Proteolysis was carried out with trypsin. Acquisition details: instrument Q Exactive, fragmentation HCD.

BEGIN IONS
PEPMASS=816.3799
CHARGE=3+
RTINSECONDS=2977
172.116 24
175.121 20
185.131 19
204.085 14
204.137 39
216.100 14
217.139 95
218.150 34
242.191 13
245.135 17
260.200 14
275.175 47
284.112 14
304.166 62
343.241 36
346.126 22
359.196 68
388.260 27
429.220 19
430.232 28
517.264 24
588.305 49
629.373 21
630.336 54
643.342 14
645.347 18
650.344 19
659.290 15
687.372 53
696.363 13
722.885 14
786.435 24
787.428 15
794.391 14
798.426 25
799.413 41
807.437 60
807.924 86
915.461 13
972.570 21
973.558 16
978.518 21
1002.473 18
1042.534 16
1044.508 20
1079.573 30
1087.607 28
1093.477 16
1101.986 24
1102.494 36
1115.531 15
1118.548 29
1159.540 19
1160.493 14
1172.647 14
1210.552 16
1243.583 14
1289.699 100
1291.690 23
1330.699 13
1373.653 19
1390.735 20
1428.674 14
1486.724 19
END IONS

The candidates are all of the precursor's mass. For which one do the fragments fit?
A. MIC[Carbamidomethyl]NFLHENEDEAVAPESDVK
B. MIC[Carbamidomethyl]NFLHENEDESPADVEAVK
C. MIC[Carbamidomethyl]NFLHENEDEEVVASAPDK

C (MIC[Carbamidomethyl]NFLHENEDEEVVASAPDK). Matched b and y fragment ions: 5 for A, 5 for B and 12 for C.

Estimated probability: 0.99
Fragment annotation:
m/z 217.139: a2
m/z 245.135: b2
m/z 359.196: y3
m/z 430.232: y4
m/z 517.264: y5
m/z 588.305: y6
m/z 687.372: y7
m/z 786.435: y8
m/z 915.461: y9
m/z 1044.508: y10
m/z 1093.477: b19++
m/z 1101.986: y19++
m/z 1102.494: y19++ 13C
m/z 1159.540: y11